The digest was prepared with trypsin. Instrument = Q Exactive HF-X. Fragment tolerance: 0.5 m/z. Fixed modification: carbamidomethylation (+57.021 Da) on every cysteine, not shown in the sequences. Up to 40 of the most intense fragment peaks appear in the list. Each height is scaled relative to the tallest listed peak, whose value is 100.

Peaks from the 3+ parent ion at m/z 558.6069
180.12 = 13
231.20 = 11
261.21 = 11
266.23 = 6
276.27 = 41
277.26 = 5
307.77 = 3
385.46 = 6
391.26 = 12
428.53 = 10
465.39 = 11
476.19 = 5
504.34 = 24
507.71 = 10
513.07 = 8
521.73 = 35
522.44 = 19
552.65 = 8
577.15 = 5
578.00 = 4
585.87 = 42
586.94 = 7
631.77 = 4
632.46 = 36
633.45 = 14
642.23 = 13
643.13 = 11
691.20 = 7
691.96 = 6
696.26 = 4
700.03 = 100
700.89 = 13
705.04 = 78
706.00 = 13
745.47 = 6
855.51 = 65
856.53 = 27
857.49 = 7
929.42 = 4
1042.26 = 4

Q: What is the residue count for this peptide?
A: The peptide has 13 residues.

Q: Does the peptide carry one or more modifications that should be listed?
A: None.

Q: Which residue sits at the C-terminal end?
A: It is arginine (R).

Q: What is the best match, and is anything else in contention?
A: KHPYQDCIQIDTR
Reliability: 0.99

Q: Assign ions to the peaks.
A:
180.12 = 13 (none)
231.20 = 11 (none)
261.21 = 11 (none)
266.23 = 6 (b2)
276.27 = 41 (y2)
277.26 = 5 (none)
307.77 = 3 (none)
385.46 = 6 (b6^2+)
391.26 = 12 (y3)
428.53 = 10 (none)
465.39 = 11 (b7^2+)
476.19 = 5 (none)
504.34 = 24 (y4)
507.71 = 10 (none)
513.07 = 8 (none)
521.73 = 35 (b8^2+)
522.44 = 19 (none)
552.65 = 8 (parent-H2O^3+)
577.15 = 5 (none)
578.00 = 4 (none)
585.87 = 42 (b9^2+)
586.94 = 7 (none)
631.77 = 4 (none)
632.46 = 36 (y5)
633.45 = 14 (y5 isotope)
642.23 = 13 (b10^2+)
643.13 = 11 (none)
691.20 = 7 (none)
691.96 = 6 (none)
696.26 = 4 (none)
700.03 = 100 (b11^2+)
700.89 = 13 (none)
705.04 = 78 (y11^2+)
706.00 = 13 (none)
745.47 = 6 (y6)
855.51 = 65 (none)
856.53 = 27 (none)
857.49 = 7 (none)
929.42 = 4 (b7)
1042.26 = 4 (none)

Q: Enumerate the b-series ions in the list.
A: b2, b6, b7, b8, b9, b10 and b11.

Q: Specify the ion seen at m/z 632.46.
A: That peak, m/z 632.46, is y5: the last 5 residues (QIDTR), charge 1+.